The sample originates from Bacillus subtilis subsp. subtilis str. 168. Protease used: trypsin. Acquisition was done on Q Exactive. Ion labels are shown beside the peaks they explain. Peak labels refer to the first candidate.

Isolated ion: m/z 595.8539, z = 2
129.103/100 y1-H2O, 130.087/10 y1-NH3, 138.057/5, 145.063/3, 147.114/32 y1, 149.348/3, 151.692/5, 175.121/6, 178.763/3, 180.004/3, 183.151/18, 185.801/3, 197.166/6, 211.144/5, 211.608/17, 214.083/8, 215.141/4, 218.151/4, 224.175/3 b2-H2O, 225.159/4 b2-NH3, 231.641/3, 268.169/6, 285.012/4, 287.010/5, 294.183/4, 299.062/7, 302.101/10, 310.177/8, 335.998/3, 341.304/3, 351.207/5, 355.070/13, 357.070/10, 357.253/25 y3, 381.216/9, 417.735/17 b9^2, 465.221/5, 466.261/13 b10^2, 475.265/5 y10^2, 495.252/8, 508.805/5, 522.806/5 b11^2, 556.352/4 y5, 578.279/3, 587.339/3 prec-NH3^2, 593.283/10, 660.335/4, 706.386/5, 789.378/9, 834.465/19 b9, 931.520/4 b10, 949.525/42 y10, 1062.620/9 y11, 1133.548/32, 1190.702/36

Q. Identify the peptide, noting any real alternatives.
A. {"KLGGAAHAQPIK": "99%"}

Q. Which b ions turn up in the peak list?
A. b9, b10 and b11.